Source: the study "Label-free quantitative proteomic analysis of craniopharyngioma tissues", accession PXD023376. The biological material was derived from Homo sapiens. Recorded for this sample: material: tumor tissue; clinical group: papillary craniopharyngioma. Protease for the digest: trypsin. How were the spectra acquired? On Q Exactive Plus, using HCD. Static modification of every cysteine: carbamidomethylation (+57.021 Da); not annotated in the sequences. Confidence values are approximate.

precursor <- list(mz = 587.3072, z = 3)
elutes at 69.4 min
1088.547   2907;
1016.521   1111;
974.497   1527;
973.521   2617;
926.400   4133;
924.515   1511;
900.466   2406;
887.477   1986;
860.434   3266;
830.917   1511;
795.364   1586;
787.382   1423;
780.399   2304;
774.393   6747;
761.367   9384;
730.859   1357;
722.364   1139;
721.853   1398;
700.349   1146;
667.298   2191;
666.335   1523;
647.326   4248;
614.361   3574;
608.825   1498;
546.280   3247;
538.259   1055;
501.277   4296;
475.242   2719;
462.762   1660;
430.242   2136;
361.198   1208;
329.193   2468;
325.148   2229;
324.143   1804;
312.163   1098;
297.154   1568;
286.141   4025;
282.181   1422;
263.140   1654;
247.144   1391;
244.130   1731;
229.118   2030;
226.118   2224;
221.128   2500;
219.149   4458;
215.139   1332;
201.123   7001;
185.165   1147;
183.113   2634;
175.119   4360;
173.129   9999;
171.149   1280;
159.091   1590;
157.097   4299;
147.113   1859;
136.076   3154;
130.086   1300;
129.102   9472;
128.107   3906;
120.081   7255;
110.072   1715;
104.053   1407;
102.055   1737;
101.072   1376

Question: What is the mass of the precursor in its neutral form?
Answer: Applying (m/z − 1.00728) × 3 yields 1758.900 Da.

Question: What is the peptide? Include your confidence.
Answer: {"VTVEDKDLVNTANWR": "high"}

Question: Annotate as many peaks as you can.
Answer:
  102.055 immonium E
  159.091 immonium W
  173.129 a2
  175.119 y1
  183.113 b2-18
  201.123 b2
  229.118 VE internal
  244.130 DK internal
  282.181 b3-18
  361.198 y2
  475.242 y3
  546.280 y4
  608.825 y10^2
  647.326 y5
  666.335 y11^2
  721.853 y12-18^2
  730.859 y12^2
  761.367 y6
  780.399 y13^2
  787.382 b7
  830.917 y14^2
  860.434 y7
  900.466 b8
  973.521 y8
  1088.547 y9

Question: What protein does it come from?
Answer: Desmocollin-2 (DSC2, Q02487), residues 376 to 390.

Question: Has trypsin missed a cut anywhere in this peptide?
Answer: Total missed: 1 (after K6).

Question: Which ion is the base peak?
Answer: The annotation at m/z 173.129 is a2, which stands for the first 2 residues (VT), charge 1+, minus CO.